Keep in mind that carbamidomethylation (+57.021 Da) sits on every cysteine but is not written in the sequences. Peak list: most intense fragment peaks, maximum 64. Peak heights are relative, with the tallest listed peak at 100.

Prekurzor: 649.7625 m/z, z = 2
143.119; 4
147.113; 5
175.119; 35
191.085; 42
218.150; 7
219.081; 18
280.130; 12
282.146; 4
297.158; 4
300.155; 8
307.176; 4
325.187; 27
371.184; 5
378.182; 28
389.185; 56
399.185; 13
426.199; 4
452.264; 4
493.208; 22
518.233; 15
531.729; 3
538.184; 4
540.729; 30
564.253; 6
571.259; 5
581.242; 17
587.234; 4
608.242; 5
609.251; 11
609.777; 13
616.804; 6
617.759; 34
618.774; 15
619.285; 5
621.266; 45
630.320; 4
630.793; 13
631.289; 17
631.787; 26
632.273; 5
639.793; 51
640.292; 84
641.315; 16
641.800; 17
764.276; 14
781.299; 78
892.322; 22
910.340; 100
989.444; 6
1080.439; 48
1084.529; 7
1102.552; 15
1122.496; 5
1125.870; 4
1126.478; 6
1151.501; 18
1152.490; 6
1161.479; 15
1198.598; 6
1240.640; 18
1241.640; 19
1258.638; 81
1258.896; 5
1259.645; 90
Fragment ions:
y8 910.340
y7 781.299
b3 389.185
y9 1080.439
y6 621.266
a2 191.085
y9^2 540.729
y3 378.182
b3-CH4SO 325.187
y8-H2O 892.322
y4 493.208
y10 1151.501
b2 219.081
b4 518.233
y7-NH3 764.276
internal K[Acetyl]E 300.155
y2 218.150
y5 564.253
y1 147.113
Imm-K(ac) 143.119
internal K[Acetyl]E-H2O 282.146
y9-H2O^2 531.729
Likeliest peptide: M[Oxidation]AK[Acetyl]ECGADCAK
Estimated probability: 99%
PTMs: oxidation on M1 and acetylation on K3
Cleavages seen: 10 of 10
Protein: N-acetylneuraminate-9-phosphate synthase (NANS, Q9NR45)
Residues: 42-52
Organism: Homo sapiens
Order not shown by the fragments: none

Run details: Taxonomy: Homo sapiens. The sample was digested using trypsin. Precursor fragmentation: HCD.